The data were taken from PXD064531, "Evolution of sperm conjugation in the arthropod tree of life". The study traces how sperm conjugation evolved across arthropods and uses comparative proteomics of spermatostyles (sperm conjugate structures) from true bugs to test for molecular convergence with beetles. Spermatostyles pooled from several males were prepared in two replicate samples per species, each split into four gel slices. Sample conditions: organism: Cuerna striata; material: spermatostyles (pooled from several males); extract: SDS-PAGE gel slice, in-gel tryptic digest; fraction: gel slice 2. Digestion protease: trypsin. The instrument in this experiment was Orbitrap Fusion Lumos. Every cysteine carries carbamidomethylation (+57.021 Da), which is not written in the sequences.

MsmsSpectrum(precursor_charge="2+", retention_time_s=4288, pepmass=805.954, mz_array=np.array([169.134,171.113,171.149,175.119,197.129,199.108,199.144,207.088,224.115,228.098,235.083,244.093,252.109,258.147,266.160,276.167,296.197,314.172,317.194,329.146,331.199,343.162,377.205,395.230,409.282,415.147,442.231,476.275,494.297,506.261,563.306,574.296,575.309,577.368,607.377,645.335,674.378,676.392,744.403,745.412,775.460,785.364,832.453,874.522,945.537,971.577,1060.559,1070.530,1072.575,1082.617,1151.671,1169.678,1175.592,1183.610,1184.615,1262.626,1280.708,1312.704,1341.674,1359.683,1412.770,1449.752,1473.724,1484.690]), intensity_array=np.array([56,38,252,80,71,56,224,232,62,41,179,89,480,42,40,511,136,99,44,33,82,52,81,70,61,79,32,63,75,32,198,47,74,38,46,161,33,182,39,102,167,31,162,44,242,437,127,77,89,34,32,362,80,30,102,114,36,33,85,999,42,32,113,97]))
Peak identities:
377.205 y3
476.275 y4
563.306 y5
676.392 y6
775.460 y7
874.522 y8
971.577 y9
1169.678 y11
1412.770 y13
199.144 b2
314.172 b3
442.231 b4
258.147 y2-18
1151.671 y11-18
1280.708 y12-17
171.149 a2
296.197 internal PVV
343.162 internal VDQ
395.230 internal PTPV
409.282 internal PVVI
494.297 internal PTPVV
Top hit: VVDQPTPVVISVTEK [secure]
PTMs: none | Molecular formula: C72H123N17O24 | Cleavages seen: 10 of 14 | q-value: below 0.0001 | Protein match: Fatty acid synthase pseudo-KR domain-containing protein (g.38076, A0A1B6EUU7) | Stretches of unproven order: P5-T6, T13-K15